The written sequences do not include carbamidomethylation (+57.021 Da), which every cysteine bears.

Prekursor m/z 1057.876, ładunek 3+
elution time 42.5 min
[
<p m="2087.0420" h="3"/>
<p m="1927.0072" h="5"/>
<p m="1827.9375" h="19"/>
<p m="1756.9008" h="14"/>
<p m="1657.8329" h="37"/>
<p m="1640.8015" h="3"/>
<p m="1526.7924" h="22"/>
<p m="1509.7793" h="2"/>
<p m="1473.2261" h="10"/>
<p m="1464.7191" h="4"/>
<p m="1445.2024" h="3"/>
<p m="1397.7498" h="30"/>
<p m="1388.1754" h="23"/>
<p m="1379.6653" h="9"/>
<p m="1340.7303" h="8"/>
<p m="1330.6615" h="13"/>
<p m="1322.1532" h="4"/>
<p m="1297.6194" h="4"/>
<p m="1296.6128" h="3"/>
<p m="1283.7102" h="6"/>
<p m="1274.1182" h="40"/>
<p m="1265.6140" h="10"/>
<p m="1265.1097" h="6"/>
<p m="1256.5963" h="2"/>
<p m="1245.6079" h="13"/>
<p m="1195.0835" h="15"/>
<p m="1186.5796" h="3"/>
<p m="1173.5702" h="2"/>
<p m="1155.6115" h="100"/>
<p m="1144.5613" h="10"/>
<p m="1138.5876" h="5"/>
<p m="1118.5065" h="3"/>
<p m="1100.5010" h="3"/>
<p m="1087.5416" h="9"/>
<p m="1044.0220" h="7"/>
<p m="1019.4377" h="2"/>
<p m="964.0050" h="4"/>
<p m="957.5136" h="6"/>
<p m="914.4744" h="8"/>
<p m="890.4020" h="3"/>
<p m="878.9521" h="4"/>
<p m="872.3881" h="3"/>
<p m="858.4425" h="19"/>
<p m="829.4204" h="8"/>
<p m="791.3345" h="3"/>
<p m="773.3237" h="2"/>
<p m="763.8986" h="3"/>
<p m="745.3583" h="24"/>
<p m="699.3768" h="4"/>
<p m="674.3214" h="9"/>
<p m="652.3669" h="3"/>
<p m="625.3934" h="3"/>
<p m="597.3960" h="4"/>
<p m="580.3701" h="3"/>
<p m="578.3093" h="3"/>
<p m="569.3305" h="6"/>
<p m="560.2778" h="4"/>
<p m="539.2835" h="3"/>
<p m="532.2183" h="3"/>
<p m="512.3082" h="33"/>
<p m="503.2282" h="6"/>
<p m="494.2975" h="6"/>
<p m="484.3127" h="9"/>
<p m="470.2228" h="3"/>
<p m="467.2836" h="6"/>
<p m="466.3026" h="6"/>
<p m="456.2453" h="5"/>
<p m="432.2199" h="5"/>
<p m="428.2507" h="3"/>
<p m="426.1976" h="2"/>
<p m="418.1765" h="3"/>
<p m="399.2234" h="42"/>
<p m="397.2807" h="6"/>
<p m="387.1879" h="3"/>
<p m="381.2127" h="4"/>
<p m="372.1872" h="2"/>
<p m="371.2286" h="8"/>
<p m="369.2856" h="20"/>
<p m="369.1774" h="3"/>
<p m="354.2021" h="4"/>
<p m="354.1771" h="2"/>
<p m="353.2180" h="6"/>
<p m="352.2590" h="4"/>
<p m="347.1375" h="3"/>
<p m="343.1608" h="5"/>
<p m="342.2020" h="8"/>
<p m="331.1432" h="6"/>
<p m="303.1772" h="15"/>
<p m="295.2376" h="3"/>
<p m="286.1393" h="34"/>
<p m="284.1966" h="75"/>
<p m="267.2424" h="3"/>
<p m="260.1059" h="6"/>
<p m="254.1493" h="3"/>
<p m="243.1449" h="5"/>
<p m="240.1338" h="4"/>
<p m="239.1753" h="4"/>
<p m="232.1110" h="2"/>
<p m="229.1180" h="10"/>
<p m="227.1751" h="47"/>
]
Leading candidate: IIGIDLGTTNSCVAVMEGGKPTVIANQEGAR (0.99)
PTMs: only the fixed ones
Formula: C133H227N39O46S2
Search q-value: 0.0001
Species: Roseburia intestinalis
Assigned peaks:
1155.6115,y11
284.1966,b3
227.1751,b2
399.2234,IGID internal
1274.1182,y25^2+
1657.8329,y16
286.1393,GID internal
512.3082,b5
1397.7498,y14
745.3583,y7
1388.1754,y27^2+
1526.7924,y15
369.2856,a4
1827.9375,y18
858.4425,y8
1195.0835,y23^2+
303.1772,y3
1756.9008,y17
1330.6615,y26^2+
1245.6079,b12
1144.5613,y22^2+
229.1180,ID internal
1473.2261,y29^2+
1265.6140,y25-NH3^2+
484.3127,a5
1087.5416,y21^2+
674.3214,y6
1379.6653,y27-NH3^2+
914.4744,y18^2+
829.4204,y16^2+
342.2020,IDL internal
1340.7303,y13
1044.0220,y20^2+
494.2975,b5-H2O
397.2807,b4
1283.7102,y12
331.1432,CVA internal
260.1059,CV internal
957.5136,y9
1265.1097,y25-H2O^2+
432.2199,y4
243.1449,GGK internal
1927.0072,y19
1138.5876,y11-NH3
560.2778,y5
878.9521,y17^2+
597.3960,a6
1464.7191,y29-NH3^2+
1322.1532,y26-NH3^2+
964.0050,y19^2+
699.3768,y14^2+
625.3934,b6
1640.8015,y16-NH3
763.8986,y15^2+
418.1765,SCVA internal
1186.5796,y23-NH3^2+
347.1375,SCV internal
578.3093,y11^2+
387.1879,DLGT internal
2087.0420,y20
372.1872,EGGK internal
232.1110,CV-CO internal

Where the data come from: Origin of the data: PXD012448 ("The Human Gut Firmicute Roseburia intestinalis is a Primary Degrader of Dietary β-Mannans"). Species of origin: Roseburia intestinalis L1-82. Sample details: strain: L1-82; genome: PRJNA30005; medium: YCFA with 0.5% glucose; time: mid-exponential phase. Proteolytic enzyme: trypsin. The mass spectrometer used was Q Exactive, with HCD as the fragmentation method.